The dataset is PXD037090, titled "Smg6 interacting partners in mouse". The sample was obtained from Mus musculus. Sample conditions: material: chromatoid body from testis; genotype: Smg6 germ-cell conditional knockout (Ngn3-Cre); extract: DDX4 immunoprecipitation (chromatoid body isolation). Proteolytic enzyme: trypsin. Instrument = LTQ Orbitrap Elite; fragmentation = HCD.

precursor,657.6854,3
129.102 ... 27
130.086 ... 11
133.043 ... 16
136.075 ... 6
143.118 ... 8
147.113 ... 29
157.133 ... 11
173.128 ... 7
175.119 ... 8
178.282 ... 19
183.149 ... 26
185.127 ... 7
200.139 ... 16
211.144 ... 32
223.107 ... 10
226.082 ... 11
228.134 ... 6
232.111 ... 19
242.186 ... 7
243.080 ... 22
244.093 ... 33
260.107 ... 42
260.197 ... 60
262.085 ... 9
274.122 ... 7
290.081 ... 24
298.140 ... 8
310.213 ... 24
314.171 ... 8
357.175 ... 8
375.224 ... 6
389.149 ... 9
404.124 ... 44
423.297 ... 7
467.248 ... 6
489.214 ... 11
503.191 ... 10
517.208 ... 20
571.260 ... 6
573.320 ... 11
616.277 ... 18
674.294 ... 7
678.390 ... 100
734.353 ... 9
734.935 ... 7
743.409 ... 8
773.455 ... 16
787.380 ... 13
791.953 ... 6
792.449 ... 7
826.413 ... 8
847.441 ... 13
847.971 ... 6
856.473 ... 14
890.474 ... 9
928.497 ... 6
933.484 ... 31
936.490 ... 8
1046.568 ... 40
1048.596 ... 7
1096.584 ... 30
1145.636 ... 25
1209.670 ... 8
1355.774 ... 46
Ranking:
- VC(+57.02)ENIPIVLC(+57.02)GNKVDIK [99%]
Mods: carbamidomethylation on C2 and carbamidomethylation on C10
Molecular formula: C85H147N23O26S2
Monoisotopic mass: 1970.0329 Da
Explained intensity: 77%
Backbone bonds with an ion: 12 of 16
Taxon: Mus musculus
Order taken from the database: P6-I7, G11-V14
Annotation:
147.11	y1
260.20	y2
375.22	y3
773.46	y7
933.48	y8
467.25	y8++
1046.57	y9
1145.64	y10
573.32	y10++
1355.77	y12
678.39	y12++
734.94	y13++
791.95	y14++
856.47	y15++
936.49	y16++
260.11	b2
389.15	b3
503.19	b4
616.28	b5
826.41	b7
129.10	y1-H2O
130.09	y1-NH3
242.19	y2-H2O
232.11	a2
183.15	int. IP-CO
200.14	int. NI-CO
211.14	int. IP
226.08	int. EN-H2O
228.13	int. NI
244.09	int. EN
262.09	int. C(+57.02)E-CO
274.12	int. LC(+57.02)
290.08	int. C(+57.02)E
310.21	int. PIV
357.18	int. ENI
404.12	int. C(+57.02)EN
423.30	int. IPIV
517.21	int. C(+57.02)ENI
133.04	C(cam) immonium
792.45	y14++ isotope